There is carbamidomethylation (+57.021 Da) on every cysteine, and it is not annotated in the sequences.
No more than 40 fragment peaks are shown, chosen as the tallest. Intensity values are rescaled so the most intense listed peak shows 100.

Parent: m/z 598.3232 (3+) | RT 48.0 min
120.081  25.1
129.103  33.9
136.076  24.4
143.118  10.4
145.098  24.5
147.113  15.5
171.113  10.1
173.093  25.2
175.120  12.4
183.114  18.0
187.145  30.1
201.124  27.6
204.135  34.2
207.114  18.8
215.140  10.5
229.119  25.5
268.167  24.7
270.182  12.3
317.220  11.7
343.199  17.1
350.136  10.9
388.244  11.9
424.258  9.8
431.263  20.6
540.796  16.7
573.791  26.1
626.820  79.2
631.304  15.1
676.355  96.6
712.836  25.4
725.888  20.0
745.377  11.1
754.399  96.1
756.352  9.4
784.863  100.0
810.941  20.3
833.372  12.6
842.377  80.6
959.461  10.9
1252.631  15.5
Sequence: ATIGVVGN(deam)GDHNLINLGK
ID confidence: 0.50
Alternative assignments: ATIGVVGN(deam)GDHNLINIGK (confidence 0.50)
Neutral mass: 1791.948 Da
Matched peaks for the leading candidate: y1-H2O (129.103), IG-CO internal (143.118), a2 (145.098), y1 (147.113), IG internal (171.113), b2 (173.093), TI-CO internal (187.145), y2 (204.135), TI internal (215.140), b3-H2O (268.167), IGV internal (270.182), y3 (317.220), b4 (343.199), b5-H2O (424.258), y4 (431.263), y10²⁺ (540.796), y12²⁺ (626.820), y13²⁺ (676.355), y14²⁺ (725.888), y15²⁺ (754.399), y16²⁺ (810.941), y12 (1252.631)

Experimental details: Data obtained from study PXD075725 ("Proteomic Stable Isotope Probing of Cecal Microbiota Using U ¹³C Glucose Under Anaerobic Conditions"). Proteomic stable isotope probing was used to identify active members of mouse cecal microbiota that assimilate carbon from glucose. Cecal microbiota were incubated anaerobically in deoxygenated M9 medium with 100% U-13C glucose, and proteins were analysed by metaproteomics to measure 13C incorporation. Experimental condition: organism: mouse cecal microbiota; treatment: 100% U-13C glucose labelling; medium: deoxygenated M9 medium with 0.3 g/L sodium thioglycolate; setting: anaerobic incubation. Proteolytic enzyme: trypsin. Measured on Orbitrap Fusion Lumos (HCD).